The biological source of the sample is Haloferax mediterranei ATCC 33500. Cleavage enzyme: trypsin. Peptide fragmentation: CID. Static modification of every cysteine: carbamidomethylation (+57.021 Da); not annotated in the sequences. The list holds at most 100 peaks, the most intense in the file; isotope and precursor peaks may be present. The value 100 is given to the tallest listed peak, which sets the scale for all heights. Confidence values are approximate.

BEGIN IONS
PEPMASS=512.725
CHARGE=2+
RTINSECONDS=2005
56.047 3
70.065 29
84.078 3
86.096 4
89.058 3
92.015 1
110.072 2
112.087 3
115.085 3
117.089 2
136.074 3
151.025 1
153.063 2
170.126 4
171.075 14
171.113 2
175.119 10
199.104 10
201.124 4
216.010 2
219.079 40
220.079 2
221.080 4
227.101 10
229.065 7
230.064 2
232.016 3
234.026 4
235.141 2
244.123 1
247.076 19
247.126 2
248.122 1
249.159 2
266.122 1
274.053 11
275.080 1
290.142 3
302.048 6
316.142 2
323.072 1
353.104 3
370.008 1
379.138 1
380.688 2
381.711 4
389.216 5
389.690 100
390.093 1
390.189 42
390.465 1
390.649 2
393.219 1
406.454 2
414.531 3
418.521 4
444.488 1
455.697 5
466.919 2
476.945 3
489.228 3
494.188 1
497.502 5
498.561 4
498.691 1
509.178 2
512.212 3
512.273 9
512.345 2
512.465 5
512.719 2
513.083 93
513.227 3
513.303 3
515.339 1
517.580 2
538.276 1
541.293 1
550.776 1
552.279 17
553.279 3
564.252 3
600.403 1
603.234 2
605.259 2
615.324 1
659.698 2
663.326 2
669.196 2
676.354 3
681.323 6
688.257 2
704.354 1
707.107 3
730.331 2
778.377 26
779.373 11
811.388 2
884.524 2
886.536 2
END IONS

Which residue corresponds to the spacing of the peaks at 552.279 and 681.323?
Peak-to-peak difference 129.044; matches glutamate (E), residue mass 129.043.

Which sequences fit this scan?
DMPEYVDR
How sure: 0.99

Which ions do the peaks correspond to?
175.12 y1 +R | 389.22 y3 +VD | 552.28 y4 +Y | 681.32 y5 +E | 778.38 y6 +P | 389.69 y6^2 | 247.08 b2 +DM | 380.69 y6-H2O^2 | 229.07 b2-H2O | 219.08 a2 | 227.10 internal PE | 70.07 P immonium | 112.09 R-NH3 immonium | 136.07 Y immonium | 390.19 y6^2 isotope | 553.28 y4 isotope

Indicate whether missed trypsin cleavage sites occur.
There are none.

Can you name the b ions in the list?
b2.

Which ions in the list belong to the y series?
y1, y3, y4, y5 and y6.